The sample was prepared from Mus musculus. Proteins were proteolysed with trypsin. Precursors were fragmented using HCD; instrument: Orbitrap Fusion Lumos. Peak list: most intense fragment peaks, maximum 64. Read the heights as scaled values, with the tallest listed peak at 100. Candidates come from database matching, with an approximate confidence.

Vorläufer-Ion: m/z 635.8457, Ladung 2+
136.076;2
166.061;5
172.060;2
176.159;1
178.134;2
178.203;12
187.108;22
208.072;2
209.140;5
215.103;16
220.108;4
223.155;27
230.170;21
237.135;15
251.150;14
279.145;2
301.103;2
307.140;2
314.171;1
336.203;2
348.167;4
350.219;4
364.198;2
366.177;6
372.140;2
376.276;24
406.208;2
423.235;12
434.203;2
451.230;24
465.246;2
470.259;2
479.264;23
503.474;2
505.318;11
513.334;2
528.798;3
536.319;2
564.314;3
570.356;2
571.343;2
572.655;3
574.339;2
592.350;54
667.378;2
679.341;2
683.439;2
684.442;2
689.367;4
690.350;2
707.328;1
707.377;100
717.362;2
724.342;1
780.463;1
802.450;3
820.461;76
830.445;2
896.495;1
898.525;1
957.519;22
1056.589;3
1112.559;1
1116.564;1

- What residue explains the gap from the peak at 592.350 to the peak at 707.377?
  Gap 115.027: aspartate (D), residue mass 115.027.

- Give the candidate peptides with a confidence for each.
  DVVHIDSEK(tmt)
Estimated probability: 0.99
Other contenders: -

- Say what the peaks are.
  187.11	a2
209.14	int. VH-CO
215.10	b2
223.16	int. HI-CO
230.17	intact tag
237.14	int. VH
251.15	int. HI
314.17	b3
336.20	int. VVH
350.22	int. VHI
366.18	int. HID
376.28	y1
423.24	a4
451.23	b4
465.25	int. VHID
470.26	y6-H2O²⁺
479.26	y6²⁺
505.32	y2
528.80	y7²⁺
536.32	a5
564.31	b5
574.34	y3-H2O
592.35	y3
679.34	b6
689.37	y4-H2O
690.35	y4-NH3
707.38	y4
802.45	y5-H2O
820.46	y5
957.52	y6
1056.59	y7

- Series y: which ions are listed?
  y1, y2, y3, y4, y5, y6 and y7.

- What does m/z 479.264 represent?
  mz=479.264; ion=y6²⁺; description=the last 6 residues (HIDSEK), charge 2+

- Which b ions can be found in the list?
  b2, b3, b4, b5 and b6.